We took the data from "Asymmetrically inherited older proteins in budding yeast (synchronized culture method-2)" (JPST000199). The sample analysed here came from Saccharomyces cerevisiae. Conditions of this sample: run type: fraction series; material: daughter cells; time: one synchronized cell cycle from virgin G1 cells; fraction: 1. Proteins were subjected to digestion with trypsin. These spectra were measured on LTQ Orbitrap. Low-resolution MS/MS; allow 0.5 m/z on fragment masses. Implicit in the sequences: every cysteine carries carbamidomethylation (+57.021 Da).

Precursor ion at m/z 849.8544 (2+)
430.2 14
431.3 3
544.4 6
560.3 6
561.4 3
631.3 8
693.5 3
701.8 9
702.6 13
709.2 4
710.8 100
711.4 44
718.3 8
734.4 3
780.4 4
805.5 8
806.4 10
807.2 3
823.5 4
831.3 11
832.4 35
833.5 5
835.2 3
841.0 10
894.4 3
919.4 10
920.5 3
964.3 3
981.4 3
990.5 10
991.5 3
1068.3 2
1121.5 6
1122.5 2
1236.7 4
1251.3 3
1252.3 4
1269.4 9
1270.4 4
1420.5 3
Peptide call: DYPSDMANSSSNPASR, probability 0.99
Elemental formula: C67H103N21O29S | Monoisotopic mass: 1697.6951 Da | Mass error: -0.5 ppm | Cleavages seen: 10 of 15 | Taxon: Saccharomyces cerevisiae | Order not shown by the fragments: D1-Y2, P3-S4, P13-R16
Ions assigned: 430.2 -> y4, 544.4 -> y5, 631.3 -> y6, 718.3 -> y7, 805.5 -> y8, 919.4 -> y9, 990.5 -> y10, 1121.5 -> y11, 1236.7 -> y12, 710.8 -> y14^2, 709.2 -> b6, 780.4 -> b7, 894.4 -> b8, 981.4 -> b9, 1068.3 -> b10, 1269.4 -> b12, 701.8 -> y14-H2O^2, 560.3 -> b5-H2O, 964.3 -> b9-NH3, 1251.3 -> b12-H2O, 1252.3 -> b12-NH3, 841.0 -> p-H2O^2, 431.3 -> y4 M+1, 920.5 -> y9 M+1, 991.5 -> y10 M+1, 1122.5 -> y11 M+1, 1270.4 -> b12 M+1